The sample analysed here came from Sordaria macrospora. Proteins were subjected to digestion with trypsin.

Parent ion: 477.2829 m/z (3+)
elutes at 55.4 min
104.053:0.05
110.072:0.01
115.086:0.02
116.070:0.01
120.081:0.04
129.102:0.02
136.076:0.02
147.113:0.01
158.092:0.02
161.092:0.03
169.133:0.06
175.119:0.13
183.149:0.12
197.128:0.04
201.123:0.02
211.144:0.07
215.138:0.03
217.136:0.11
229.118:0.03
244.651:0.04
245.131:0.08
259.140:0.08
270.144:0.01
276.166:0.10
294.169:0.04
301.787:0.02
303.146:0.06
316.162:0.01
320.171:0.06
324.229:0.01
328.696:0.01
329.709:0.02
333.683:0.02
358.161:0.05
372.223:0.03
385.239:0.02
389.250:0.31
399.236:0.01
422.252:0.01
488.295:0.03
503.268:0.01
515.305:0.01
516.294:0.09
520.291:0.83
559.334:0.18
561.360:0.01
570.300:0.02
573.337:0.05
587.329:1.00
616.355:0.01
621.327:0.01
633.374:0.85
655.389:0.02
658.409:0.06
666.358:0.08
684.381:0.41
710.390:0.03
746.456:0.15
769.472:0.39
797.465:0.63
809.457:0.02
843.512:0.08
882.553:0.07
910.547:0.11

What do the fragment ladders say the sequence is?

Taking the precursor at m/z 477.2829 with its charge of 3+, we get a neutral mass of 1428.827 Da.

y-ion ladder, read starting at the C-terminus, from H2O plus a proton (19.018):
y1 175.119: +156.101 = R
y2 276.166: +101.047 = T
y3 389.250: +113.084 = L/I
y4 520.291: +131.041 = M
y5 633.374: +113.083 = L/I
y6 746.456: +113.082 = L/I
y7 843.512: +97.056 = P
Subtracting the last y ion from MH+: 586.32 = an unresolved gap

From the N-terminus, the b series, with one proton (1.007) as its origin:
b2 320.171: +319.164 = a gap consistent with R + Y
b4 516.294: +196.123 = a gap consistent with P + V
b5 587.329: +71.035 = A
b6 684.381: +97.052 = P
b7 797.465: +113.084 = L/I
b8 910.547: +113.082 = L/I

Result: <gap 319.164><gap 196.123>APLLMLTR, incomplete where a mass is shown. Leu and Ile weigh the same, so both are written L.

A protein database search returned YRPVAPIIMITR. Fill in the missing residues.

YR weighs 319.164, for the gap of 319.164.
PV weighs 196.121, for the gap of 196.123.
The whole peptide comes to 1428.828 Da, against 1428.827 measured.

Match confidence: 0.99
Peaks accounted for:
- 104.053: imm. M
- 136.076: imm. Y
- 158.092: y1-NH3
- 169.133: int(PV-CO)
- 175.119: y1
- 183.149: int(PI-CO)
- 197.128: int(PV)
- 211.144: int(PI)
- 215.138: int(IT)
- 217.136: int(IM-CO)
- 245.131: int(IM)
- 259.140: y2-NH3
- 276.166: y2
- 294.169: b5^2+
- 303.146: b2-NH3
- 320.171: b2
- 324.229: int(PII)
- 372.223: y3-NH3
- 389.250: y3
- 399.236: b7^2+
- 488.295: a4
- 503.268: y4-NH3
- 516.294: b4
- 520.291: y4
- 559.334: a5
- 570.300: b5-NH3
- 587.329: b5
- 633.374: y5
- 684.381: b6
- 746.456: y6
- 769.472: a7
- 797.465: b7
- 843.512: y7
- 882.553: a8
- 910.547: b8